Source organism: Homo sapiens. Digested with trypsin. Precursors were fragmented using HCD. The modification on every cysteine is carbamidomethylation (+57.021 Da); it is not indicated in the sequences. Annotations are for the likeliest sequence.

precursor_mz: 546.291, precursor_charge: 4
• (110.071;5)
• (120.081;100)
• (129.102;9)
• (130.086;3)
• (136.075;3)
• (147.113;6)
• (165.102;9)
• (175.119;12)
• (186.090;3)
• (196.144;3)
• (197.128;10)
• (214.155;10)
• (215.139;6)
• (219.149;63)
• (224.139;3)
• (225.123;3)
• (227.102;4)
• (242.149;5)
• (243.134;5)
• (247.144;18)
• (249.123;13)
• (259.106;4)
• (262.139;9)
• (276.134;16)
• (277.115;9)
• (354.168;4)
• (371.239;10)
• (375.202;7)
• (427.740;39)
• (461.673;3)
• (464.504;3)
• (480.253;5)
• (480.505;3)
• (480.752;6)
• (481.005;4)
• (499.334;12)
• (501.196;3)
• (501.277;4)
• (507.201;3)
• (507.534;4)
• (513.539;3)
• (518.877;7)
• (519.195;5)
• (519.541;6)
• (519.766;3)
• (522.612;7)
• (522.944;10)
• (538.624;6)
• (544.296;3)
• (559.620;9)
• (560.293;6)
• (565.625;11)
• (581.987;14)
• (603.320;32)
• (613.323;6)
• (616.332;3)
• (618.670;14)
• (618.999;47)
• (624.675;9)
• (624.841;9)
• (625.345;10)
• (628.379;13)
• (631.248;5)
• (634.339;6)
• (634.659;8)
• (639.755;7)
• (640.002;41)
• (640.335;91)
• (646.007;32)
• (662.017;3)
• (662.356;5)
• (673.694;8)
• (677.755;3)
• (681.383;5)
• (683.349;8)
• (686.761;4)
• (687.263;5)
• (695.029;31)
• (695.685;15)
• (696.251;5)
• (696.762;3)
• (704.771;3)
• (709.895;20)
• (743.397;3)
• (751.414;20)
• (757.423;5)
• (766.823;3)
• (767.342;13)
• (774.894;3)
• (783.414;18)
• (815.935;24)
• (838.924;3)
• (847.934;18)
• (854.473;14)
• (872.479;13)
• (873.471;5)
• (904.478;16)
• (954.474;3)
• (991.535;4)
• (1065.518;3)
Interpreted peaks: [(175.119, "y1"), (371.239, "y3"), (499.334, "y4"), (628.379, "y5"), (757.423, "y6"), (854.473, "y7"), (427.740, "y7²⁺"), (991.535, "y8"), (624.841, "y10²⁺"), (681.383, "y11²⁺"), (709.895, "y12²⁺"), (783.414, "y13²⁺"), (522.612, "y13³⁺"), (847.934, "y14²⁺"), (565.625, "y14³⁺"), (904.478, "y15²⁺"), (603.320, "y15³⁺"), (646.007, "y16³⁺"), (695.029, "y17³⁺"), (247.144, "b2"), (375.202, "b3"), (616.332, "y10-NH3²⁺"), (751.414, "y13-CH4SO²⁺"), (774.894, "y13-NH3²⁺"), (815.935, "y14-CH4SO²⁺"), (838.924, "y14-H2O²⁺"), (872.479, "y15-CH4SO²⁺"), (219.149, "a2"), (197.128, "internal PV"), (214.155, "internal QL-CO"), (215.139, "internal LT"), (225.123, "internal LE-H2O"), (227.102, "internal PE"), (242.149, "internal QL"), (243.134, "internal LE"), (276.134, "internal FQ"), (110.071, "imm H"), (120.081, "imm F"), (522.944, "y13³⁺+i"), (625.345, "y10²⁺+i")]
Match: VFQLEM[Oxidation]GLTRHPEEKPVR
Assignment confidence: confident, 99%
Mods: oxidation on M6
Formula: C96H156N28O28S
Monoisotopic mass: 2181.1365 Da
Explained intensity: 56%
Species: Homo sapiens
Measured neutral mass: 2181.135 Da